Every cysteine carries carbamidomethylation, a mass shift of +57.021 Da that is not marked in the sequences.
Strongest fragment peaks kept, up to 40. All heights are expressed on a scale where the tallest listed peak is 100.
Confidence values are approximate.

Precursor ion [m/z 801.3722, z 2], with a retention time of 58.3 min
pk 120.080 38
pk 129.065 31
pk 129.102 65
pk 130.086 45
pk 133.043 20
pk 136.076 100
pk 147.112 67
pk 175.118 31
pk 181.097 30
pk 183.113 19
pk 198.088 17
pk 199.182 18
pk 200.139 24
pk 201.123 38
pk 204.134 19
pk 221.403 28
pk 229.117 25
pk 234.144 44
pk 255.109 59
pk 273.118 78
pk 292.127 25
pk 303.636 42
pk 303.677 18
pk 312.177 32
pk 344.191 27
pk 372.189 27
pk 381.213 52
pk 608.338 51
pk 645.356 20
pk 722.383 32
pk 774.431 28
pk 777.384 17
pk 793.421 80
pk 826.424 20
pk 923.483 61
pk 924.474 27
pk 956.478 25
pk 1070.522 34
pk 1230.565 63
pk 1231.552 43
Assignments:
| m/z | ion |
|---|---|
| 147.112 | y1 |
| 234.144 | y2 |
| 381.213 | y3 |
| 608.338 | y6 |
| 722.383 | y7 |
| 793.421 | y8 |
| 956.478 | y9 |
| 1070.522 | y10 |
| 1230.565 | y11 |
| 273.118 | b3 |
| 372.189 | b4 |
| 129.102 | y1-H2O |
| 130.086 | y1-NH3 |
| 255.109 | b3-H2O |
| 344.191 | a4 |
| 120.080 | imm(F) |
| 133.043 | imm(C(cam)) |
| 136.076 | imm(Y) |
Leading candidate: GSQVCNYANGGLFSK
Chance of being right: 99%
Elemental formula: C68H104N20O23S | Monoisotopic mass: 1600.7304 Da | Precursor error: -0.3 ppm | Intensity explained: 60% | Bond coverage: 10 of 14 | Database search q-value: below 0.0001 | Protein match: Mitoguardin 1 (MIGA1, Q8NAN2) | Location: 146-160 | Organism: Homo sapiens | Neutral mass: 1600.730 Da | Stretches of unproven order: G1-Q3, G10-L12

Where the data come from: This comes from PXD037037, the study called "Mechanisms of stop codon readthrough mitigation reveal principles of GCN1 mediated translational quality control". Species in the dataset: Caenorhabditis elegans and Homo sapiens. Protease for the digest: trypsin. Instrument = Q Exactive HF; fragmentation = HCD.